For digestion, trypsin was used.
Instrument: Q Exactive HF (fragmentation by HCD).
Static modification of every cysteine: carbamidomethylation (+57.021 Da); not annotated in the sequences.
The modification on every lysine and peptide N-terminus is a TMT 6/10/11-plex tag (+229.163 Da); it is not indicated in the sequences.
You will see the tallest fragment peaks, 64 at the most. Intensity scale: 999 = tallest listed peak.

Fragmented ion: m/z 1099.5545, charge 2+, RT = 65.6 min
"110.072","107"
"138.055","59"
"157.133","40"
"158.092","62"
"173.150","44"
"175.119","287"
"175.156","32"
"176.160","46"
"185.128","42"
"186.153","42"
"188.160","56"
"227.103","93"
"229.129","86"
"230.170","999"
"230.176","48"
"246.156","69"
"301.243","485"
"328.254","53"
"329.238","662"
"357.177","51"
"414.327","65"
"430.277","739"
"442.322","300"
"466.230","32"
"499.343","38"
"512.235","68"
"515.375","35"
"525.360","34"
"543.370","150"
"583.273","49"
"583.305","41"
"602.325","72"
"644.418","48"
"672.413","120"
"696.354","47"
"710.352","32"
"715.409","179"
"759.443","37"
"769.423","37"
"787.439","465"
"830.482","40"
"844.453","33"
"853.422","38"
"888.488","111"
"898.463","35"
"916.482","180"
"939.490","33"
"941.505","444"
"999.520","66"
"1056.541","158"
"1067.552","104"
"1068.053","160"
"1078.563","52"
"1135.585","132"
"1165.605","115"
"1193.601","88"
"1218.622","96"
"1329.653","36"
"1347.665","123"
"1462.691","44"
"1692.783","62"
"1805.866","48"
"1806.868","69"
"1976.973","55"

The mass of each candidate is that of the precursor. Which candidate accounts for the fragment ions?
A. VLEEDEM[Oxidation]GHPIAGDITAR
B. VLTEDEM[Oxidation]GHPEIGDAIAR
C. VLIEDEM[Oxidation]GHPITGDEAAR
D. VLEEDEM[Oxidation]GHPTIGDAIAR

B

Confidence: 0.99
Assigned peaks:
175.119  y1 +R
246.156  y2 +A
430.277  y4 +AI
602.325  y6 +GD
715.409  y7 +I
844.453  y8 +E
941.505  y9 +P
1078.563  y10 +H
1135.585  y11 +G
329.238  b1 +V
442.322  b2 +L
543.370  b3 +T
672.413  b4 +E
787.439  b5 +D
916.482  b6 +E
158.092  y1-NH3
229.129  y2-NH3
1218.622  y12-CH4SO
1347.665  y13-CH4SO
1462.691  y14-CH4SO
1692.783  y16-CH4SO
1805.866  y17-CH4SO
525.360  b3-H2O
769.423  b5-H2O
898.463  b6-H2O
999.520  b7-CH4SO
1056.541  b8-CH4SO
1193.601  b9-CH4SO
301.243  a1
414.327  a2
515.375  a3
644.418  a4
759.443  a5
888.488  a6
1067.552  prec-CH4SO++
157.133  int. AI-CO
185.128  int. AI
227.103  int. PE
357.177  int. IGDA
512.235  int. PEIGD
583.273  int. PEIGDA
110.072  imm H
230.170  whole tag
1068.053  prec-CH4SO++ isotope
1806.868  y17-CH4SO isotope